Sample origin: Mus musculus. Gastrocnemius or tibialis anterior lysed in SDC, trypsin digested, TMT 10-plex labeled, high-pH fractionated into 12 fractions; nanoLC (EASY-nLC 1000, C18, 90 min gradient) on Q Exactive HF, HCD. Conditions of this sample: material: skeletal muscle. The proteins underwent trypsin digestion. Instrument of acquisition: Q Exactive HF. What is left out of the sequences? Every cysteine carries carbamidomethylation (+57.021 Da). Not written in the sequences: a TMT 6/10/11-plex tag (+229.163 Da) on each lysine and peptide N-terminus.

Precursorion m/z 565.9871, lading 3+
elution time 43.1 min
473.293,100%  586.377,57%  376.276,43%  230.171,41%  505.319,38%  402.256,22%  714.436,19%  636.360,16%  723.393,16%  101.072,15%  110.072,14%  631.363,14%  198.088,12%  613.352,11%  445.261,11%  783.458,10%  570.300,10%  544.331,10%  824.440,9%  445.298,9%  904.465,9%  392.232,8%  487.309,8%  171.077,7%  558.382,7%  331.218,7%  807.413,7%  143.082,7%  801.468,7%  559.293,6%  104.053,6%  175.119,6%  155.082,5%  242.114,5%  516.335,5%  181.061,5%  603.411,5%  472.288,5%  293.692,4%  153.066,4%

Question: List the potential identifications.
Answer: TAALQSATSMEK [confident]

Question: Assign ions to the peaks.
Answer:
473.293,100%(b3)  586.377,57%(b4)  376.276,43%(y1)  230.171,41%(tag ion)  505.319,38%(y2)  402.256,22%(b2)  714.436,19%(b5)  636.360,16%(y3)  723.393,16%(y4)  101.072,15%(imm Q)  110.072,14%(unknown)  631.363,14%(unknown)  198.088,12%(unknown)  613.352,11%(unknown)  445.261,11%(unknown)  783.458,10%(b6-H2O)  570.300,10%(unknown)  544.331,10%(unknown)  824.440,9%(y5)  445.298,9%(a3)  904.465,9%(unknown)  392.232,8%(unknown)  487.309,8%(y2-H2O)  171.077,7%(unknown)  558.382,7%(a4)  331.218,7%(b1)  807.413,7%(y5-NH3)  143.082,7%(int AA)  801.468,7%(b6)  559.293,6%(unknown)  104.053,6%(imm M)  175.119,6%(unknown)  155.082,5%(unknown)  242.114,5%(unknown)  516.335,5%(unknown)  181.061,5%(unknown)  603.411,5%(unknown)  472.288,5%(unknown)  293.692,4%(unknown)  153.066,4%(unknown)

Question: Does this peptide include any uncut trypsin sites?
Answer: No missed cleavages.

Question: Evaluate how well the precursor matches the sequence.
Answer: The mass error is +6.8 ppm, as the calculated m/z is 565.9832.